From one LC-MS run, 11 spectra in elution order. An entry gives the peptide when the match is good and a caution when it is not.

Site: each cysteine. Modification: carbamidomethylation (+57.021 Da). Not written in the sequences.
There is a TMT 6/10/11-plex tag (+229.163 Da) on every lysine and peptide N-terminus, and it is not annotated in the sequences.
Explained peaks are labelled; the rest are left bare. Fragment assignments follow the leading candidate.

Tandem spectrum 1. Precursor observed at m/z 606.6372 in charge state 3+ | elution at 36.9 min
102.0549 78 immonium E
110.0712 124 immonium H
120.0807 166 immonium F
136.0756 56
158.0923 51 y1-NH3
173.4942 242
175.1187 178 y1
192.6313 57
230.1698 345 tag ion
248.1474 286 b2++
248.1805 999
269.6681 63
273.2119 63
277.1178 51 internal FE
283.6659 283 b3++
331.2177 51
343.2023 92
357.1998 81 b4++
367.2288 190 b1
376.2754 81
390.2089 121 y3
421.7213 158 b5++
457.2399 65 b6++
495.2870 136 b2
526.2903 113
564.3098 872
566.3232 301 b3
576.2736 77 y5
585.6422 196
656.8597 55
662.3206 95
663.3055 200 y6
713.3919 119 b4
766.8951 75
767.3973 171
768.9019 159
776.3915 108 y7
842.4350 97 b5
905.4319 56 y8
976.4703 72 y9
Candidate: HQAFEAELSAN[+0.9840]QSR
Assignment confidence: 0.95
Chemical formula: C74[13C]4H121N22[15N]O27 | Theoretical neutral mass: 1816.8907 Da | Protein: Spectrin alpha chain, non-erythrocytic 1 (SPTAN1, A0A0B8RZ36) | Location: 614-627

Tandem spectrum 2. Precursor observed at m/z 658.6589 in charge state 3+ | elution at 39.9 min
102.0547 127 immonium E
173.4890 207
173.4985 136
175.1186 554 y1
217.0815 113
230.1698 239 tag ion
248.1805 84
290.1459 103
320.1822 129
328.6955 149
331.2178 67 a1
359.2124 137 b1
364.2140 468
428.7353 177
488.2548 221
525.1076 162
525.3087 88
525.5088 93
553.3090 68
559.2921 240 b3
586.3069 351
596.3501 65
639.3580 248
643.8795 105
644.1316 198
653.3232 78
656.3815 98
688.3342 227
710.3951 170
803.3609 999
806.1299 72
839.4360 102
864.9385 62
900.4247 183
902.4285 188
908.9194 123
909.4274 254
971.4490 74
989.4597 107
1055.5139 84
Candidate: EAEAAQEEAEQALAER
Assignment confidence: 0.35
Lower-ranked matches: QDARGEVVM[+15.9949]ASSAHDR 0.10

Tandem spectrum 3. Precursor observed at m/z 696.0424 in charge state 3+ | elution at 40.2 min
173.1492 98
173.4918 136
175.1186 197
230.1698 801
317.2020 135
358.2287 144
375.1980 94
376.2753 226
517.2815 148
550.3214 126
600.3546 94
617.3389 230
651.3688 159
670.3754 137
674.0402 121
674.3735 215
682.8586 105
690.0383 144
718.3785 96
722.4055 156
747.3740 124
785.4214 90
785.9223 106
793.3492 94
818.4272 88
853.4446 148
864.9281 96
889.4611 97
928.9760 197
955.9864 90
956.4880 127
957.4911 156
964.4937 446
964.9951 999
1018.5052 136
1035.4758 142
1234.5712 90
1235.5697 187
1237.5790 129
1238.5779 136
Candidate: not identified

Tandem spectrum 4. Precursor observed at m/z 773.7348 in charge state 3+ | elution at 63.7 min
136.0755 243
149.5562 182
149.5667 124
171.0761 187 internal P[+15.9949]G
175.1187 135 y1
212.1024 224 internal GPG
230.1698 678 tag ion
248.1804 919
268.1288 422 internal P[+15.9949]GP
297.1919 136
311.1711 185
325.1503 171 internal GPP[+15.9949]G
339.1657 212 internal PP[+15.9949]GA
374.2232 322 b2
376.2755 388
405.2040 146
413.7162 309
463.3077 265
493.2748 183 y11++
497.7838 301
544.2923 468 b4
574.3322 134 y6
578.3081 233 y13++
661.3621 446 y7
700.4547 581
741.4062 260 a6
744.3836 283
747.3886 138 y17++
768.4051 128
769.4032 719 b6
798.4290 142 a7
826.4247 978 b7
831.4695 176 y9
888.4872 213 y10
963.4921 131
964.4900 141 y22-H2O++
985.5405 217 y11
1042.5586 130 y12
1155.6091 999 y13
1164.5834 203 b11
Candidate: GSP[+15.9949]GPQGPP[+15.9949]GAP[+15.9949]GPGGISGITGAR
Assignment confidence: 0.70

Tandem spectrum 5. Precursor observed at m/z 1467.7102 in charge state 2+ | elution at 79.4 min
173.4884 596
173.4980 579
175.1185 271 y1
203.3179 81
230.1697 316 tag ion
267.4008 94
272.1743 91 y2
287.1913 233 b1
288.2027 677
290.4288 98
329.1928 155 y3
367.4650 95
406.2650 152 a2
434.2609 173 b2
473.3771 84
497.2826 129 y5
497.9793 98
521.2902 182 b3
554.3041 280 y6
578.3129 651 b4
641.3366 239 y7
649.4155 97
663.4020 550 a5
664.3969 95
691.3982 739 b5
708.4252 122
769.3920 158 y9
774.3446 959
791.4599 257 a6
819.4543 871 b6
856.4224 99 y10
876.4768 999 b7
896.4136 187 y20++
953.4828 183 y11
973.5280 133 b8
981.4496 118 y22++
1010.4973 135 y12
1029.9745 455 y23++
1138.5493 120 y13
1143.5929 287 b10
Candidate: GFSGLQGPP[+15.9949]GPP[+15.9949]GSP[+15.9949]GEQGPSGASGPAGPR
Assignment confidence: 0.65
Lower-ranked matches: GFSGLQGPP[+15.9949]GP[+15.9949]P[+15.9949]GSPGEQGPSGASGPAGPR 0.05

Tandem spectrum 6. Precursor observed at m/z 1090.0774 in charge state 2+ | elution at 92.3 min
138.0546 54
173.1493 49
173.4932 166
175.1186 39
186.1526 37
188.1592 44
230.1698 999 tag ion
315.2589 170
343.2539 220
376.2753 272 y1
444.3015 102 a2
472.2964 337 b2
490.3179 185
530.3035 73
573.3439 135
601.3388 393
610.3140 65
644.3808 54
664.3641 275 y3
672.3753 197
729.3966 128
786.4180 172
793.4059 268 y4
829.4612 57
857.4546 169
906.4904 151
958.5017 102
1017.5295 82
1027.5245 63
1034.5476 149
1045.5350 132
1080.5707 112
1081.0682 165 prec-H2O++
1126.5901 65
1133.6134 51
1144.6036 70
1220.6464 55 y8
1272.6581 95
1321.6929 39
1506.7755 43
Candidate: EIWN[+0.9840]VSISVQECQK
Assignment confidence: 0.45
Lower-ranked matches: EIWNVSISVQ[+0.9840]ECQK 0.10; EIWNVSISVQECQK isolated at M+1 0.05

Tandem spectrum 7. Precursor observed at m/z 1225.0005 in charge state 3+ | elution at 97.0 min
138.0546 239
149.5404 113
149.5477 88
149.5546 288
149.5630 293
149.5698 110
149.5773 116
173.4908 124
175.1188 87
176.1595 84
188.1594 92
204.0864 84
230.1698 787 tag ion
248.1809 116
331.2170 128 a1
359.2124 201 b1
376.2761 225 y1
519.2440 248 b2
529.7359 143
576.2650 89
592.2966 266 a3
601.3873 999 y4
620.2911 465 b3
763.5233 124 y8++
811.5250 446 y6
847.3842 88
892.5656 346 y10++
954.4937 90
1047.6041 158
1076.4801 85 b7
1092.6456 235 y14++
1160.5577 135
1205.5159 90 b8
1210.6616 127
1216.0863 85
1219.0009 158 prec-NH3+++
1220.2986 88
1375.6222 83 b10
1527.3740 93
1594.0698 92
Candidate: ECTPETEEAVLPTSDEEKKPIPGAK isolated at M+1
Assignment confidence: 0.99
Chemical formula: C149[13C]16H271N33[15N]4O53S | Theoretical neutral mass: 3670.9787 Da | Protein: Small muscular protein (SMPX, Q0MUU2) | Location: 35-59

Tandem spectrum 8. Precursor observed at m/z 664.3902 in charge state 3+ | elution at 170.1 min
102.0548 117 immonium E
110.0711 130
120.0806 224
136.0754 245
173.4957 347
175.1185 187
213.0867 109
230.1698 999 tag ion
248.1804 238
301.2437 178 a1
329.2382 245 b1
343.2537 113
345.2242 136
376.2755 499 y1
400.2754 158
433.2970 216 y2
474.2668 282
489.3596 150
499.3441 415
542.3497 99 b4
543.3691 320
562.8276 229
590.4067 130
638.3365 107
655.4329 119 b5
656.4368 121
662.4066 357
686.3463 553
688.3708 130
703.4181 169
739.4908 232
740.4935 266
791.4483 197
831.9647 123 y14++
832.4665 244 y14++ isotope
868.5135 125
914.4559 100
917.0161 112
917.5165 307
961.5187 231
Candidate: VVGGLPDVVTIQEGK plus a sodium ion in place of a proton (+21.982 Da), site not determined
Assignment confidence: 0.40

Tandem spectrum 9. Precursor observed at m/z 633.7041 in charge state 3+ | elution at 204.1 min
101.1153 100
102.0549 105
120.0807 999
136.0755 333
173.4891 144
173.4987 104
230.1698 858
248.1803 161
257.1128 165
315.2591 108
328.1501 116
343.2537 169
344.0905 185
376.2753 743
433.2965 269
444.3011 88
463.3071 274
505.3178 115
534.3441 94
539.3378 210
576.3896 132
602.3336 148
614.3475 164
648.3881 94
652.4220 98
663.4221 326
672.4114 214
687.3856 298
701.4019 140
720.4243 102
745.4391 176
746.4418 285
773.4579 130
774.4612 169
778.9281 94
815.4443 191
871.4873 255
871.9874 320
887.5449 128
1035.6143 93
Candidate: unidentified

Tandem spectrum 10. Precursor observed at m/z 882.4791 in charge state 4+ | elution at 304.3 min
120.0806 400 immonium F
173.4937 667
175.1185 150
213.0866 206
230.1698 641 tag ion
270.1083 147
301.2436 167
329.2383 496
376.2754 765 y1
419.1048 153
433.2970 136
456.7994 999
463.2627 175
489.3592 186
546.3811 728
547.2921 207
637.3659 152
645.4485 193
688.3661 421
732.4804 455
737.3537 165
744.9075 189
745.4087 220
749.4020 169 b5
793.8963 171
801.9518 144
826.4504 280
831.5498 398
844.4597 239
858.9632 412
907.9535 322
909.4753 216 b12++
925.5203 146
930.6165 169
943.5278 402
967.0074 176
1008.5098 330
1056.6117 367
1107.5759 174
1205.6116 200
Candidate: FASDVFSTNFKDPEAAIVFINDYVK isolated at M+2
Assignment confidence: 0.60

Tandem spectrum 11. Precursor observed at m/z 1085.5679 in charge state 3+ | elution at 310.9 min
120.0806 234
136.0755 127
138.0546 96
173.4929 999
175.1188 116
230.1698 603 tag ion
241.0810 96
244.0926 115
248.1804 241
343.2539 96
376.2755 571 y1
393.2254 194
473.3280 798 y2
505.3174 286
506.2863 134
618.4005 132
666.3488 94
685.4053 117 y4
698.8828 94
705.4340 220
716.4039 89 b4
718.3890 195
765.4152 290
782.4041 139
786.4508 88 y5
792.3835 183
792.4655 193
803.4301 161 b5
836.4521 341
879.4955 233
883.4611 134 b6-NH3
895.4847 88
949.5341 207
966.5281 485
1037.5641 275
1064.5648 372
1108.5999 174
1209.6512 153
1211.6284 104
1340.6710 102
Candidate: VNCISPGNIWTPLWEELAASTPDPK isolated at M+1
Assignment confidence: 0.60
Lower-ranked matches: VNCISPGN[+0.9840]IWTPLWEELAASTPDPK 0.15

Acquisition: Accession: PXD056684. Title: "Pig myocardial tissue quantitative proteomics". The sample under study is from Sus scrofa domesticus. Sample details: strain: Large White; material: myocardial tissue. Digestion of the proteins employed trypsin. The instrument was Orbitrap Fusion, and the fragmentation method was HCD.